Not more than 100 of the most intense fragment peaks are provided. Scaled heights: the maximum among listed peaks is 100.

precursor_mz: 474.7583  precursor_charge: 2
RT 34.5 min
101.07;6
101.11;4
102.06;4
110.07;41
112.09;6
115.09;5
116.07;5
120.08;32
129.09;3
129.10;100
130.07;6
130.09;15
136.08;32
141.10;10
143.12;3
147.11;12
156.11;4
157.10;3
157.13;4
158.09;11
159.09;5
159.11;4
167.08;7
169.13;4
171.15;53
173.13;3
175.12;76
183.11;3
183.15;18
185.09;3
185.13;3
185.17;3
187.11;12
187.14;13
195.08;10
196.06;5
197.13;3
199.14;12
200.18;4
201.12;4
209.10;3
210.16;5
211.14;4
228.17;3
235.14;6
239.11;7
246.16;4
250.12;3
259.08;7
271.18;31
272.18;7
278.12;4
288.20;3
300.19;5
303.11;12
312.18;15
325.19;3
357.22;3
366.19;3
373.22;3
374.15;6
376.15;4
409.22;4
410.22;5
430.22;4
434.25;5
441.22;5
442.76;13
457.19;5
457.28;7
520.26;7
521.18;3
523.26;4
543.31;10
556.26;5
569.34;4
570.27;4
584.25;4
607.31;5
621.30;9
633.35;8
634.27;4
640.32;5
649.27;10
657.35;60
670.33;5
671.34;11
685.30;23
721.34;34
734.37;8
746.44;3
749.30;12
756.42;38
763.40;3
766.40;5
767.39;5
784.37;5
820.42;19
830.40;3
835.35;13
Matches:
1) KVNWM(+15.99)VR, near certain
PTMs: oxidation on M5
Elemental formula: C42H69N13O10S
Precursor error: +1.0 ppm
Backbone bonds with an ion: 4 of 6
Protein: Lysosomal alpha-mannosidase (MAN2B1, O00754)
Position in protein: 521-527
Measured neutral mass: 947.502 Da
Residues whose order the peaks leave open: W4-V6
Matched peaks: 175.12 y1, 607.31 y4, 721.34 y5, 820.42 y6, 228.17 b2, 158.09 y1-NH3, 357.22 y3-CH4SO, 543.31 y4-CH4SO, 657.35 y5-CH4SO, 756.42 y6-CH4SO, 210.16 b2-H2O, 211.14 b2-NH3, 325.19 b3-NH3, 101.11 a1, 200.18 a2, 442.76 parent-CH4SO++, 112.09 Imm-R-NH3, 159.09 Imm-W

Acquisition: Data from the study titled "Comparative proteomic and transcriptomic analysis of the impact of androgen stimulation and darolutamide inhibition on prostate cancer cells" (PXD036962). This one is from Homo sapiens. Androgen-sensitive VCaP prostate cancer cells were stimulated with the synthetic androgen R1881 and treated with the AR antagonist darolutamide, and profiled by label-free proteomics at two time points. The study compares protein responses with transcript responses to androgen stimulation and AR inhibition. Experimental condition: strain: VCaP; material: prostate cancer cell line. Digest: trypsin. Instrument: Q Exactive Plus (fragmentation by HCD).